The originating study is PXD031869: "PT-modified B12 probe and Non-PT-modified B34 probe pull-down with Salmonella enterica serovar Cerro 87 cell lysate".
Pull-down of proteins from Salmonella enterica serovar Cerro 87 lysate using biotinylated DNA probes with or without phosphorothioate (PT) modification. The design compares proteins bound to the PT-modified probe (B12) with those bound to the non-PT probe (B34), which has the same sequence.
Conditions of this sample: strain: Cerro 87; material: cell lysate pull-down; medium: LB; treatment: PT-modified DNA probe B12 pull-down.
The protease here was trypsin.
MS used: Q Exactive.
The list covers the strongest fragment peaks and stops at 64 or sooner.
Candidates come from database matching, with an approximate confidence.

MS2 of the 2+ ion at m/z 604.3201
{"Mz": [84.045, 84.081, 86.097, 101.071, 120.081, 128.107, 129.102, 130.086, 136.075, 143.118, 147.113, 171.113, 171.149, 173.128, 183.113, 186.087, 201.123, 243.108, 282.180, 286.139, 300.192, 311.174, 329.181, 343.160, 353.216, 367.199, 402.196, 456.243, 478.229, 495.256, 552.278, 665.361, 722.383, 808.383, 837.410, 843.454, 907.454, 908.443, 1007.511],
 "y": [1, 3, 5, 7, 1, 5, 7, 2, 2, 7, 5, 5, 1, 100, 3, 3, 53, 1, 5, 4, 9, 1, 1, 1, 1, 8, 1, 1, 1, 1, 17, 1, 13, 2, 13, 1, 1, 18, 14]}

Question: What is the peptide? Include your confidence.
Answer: {"TVVADGIGQGYK": "99%"}

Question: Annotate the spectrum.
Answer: y1 at 147.11; y3 at 367.20; y4 at 495.26; y5 at 552.28; y6 at 665.36; y7 at 722.38; y8 at 837.41; y9 at 908.44; y10 at 1007.51; b2 at 201.12; b3 at 300.19; y1-H2O at 129.10; y1-NH3 at 130.09; y4-NH3 at 478.23; b2-H2O at 183.11; b3-H2O at 282.18; b4-H2O at 353.22; a2 at 173.13; internal VA-CO at 143.12; internal VA at 171.11; internal GQ at 186.09; internal GQG at 243.11; internal VAD at 286.14; internal VADG at 343.16; imm(Q-NH3) at 84.05; imm(K-NH3) at 84.08; imm(L/I) at 86.10; imm(Q) at 101.07; imm(Y) at 136.08

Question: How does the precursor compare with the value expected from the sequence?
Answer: Theory gives m/z 604.3195; the error is then +1.0 ppm.

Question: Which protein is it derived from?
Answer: UPF0325 protein YaeH (yaeH, Q7CR64, Salmonella typhimurium), residues 56 to 67; it is shared, with other genes numbering 2.

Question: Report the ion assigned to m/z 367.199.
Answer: The ion y3 accounts for m/z 367.199: the last 3 residues (GYK), charge 1+.

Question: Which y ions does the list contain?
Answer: y1, y3, y4, y5, y6, y7, y8, y9 and y10.